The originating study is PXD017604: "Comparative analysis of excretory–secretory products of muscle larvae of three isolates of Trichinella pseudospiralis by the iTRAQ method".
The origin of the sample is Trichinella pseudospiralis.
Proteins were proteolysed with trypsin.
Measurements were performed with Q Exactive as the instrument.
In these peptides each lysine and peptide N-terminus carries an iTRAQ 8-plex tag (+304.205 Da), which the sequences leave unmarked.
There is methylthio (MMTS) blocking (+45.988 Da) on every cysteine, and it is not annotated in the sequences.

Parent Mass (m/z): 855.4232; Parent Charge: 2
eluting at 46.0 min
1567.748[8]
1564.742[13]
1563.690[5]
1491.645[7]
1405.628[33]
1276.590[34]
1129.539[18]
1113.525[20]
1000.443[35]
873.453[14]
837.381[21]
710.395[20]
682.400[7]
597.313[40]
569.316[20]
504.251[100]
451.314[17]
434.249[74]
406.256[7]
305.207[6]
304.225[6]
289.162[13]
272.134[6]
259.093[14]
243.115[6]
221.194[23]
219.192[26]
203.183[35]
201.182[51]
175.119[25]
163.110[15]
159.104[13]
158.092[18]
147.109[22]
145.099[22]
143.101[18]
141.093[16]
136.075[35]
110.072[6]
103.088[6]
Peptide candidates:
#1 EYIYAFDSQGGR | 99%
Mods: only the fixed ones | Share of listed intensity explained: 56% | Bond coverage: 7 of 11 | Precursor neutral mass: 1708.832 Da | Stretches of unproven order: A5-D7, S8-Q9
Peaks accounted for: 136.075: imm(Y) | 158.092: y1-NH3 | 175.119: y1 | 272.134: y3-NH3 | 289.162: y3 | 406.256: a1 | 434.249: b1 | 504.251: y5 | 569.316: a2 | 597.313: b2 | 682.400: a3 | 710.395: b3 | 837.381: y8 | 873.453: b4 | 1000.443: y9 | 1113.525: y10 | 1276.590: y11